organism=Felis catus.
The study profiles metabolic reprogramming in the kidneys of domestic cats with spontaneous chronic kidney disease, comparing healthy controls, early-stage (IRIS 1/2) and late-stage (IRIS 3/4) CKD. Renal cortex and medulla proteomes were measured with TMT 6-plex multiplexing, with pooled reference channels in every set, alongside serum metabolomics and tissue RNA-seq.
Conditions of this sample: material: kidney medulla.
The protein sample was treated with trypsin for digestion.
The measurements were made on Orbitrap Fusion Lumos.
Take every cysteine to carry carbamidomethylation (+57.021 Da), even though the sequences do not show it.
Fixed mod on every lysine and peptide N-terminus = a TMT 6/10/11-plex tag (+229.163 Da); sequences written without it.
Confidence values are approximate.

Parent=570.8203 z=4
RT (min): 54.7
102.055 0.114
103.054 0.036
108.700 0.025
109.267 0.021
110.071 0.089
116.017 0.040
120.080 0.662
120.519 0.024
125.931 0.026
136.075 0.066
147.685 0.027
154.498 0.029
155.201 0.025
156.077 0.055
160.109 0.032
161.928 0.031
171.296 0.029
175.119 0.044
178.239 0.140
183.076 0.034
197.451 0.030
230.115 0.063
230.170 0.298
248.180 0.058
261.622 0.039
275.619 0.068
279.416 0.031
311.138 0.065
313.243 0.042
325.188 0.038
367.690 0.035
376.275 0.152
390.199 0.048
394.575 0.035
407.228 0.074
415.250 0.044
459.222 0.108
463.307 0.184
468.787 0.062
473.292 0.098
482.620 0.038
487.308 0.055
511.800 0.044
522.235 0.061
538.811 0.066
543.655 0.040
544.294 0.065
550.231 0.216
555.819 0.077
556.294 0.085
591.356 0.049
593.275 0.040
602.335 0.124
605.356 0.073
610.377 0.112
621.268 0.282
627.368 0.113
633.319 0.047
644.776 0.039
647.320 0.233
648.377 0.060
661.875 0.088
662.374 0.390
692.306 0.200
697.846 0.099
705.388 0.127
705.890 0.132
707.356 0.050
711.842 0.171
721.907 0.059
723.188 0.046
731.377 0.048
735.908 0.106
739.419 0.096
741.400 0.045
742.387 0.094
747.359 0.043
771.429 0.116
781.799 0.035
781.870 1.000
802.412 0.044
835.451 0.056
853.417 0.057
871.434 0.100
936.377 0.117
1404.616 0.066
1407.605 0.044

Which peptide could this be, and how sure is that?
1. KHPDSSVNFAEFSK	very high, 99%

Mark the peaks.
120.080: imm(F) | 662.374: b8^2 | 230.170: whole tag | 463.307: y2 | 376.275: y1 | 771.429: b10^2 | 102.055: imm(E) | 610.377: y3 | 735.908: b9^2 | 739.419: y4 | 110.071: imm(H) | 555.819: b6^2 | 605.356: b7^2 | 468.787: b4^2

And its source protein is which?
High mobility group protein B2 (HMGB2, A0ABI7ZNP3), residues 30 to 43.